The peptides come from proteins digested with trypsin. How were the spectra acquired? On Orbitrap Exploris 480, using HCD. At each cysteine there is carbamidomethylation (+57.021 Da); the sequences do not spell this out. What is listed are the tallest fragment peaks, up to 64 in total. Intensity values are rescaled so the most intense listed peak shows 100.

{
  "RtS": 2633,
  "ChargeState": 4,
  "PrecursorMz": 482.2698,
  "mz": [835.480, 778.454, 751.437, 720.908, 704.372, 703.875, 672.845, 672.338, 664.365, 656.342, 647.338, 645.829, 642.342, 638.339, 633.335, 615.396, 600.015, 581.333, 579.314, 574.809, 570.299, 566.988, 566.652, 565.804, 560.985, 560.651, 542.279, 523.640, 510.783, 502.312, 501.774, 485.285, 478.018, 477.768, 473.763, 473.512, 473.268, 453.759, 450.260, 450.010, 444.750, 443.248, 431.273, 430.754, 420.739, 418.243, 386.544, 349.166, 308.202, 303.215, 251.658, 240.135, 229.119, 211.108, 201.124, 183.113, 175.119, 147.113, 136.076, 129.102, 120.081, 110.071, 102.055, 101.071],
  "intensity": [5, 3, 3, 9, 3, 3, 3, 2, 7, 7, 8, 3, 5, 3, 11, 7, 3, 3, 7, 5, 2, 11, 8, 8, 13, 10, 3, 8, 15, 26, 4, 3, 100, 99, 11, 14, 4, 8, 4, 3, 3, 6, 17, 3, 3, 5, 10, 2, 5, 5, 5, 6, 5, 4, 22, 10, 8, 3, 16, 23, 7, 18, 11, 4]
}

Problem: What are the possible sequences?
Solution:
1) EVEKLGLHNAGYLAQKR: confident

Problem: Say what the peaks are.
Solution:
- imm. Q, 101.07
- a1, 102.06
- imm. H, 110.07
- imm. Y, 136.08
- y1, 175.12
- a2, 201.12
- b2-H2O, 211.11
- b2, 229.12
- y4++, 251.66
- y2, 303.22
- y5++, 308.20
- y10+++, 386.54
- y7++, 418.24
- y3, 431.27
- y12+++, 443.25
- b8-H2O++, 444.75
- y16++++, 450.01
- y16++++ isotope, 450.26
- b8++, 453.76
- p-H2O++++, 477.77
- p-NH3++++, 478.02
- y4-NH3, 485.29
- b9-H2O++, 501.77
- y4, 502.31
- b9++, 510.78
- y14+++, 523.64
- b11-H2O++, 565.80
- y15+++, 566.65
- y15+++ isotope, 566.99
- b11++, 574.81
- y10++, 579.31
- b5-H2O, 581.33
- y5, 615.40
- b12-H2O++, 647.34
- b12++, 656.34
- y12++, 664.37
- b13-H2O++, 703.88
- b13-NH3++, 704.37
- y13++, 720.91
- b7-H2O, 751.44
- y6, 778.45
- y7, 835.48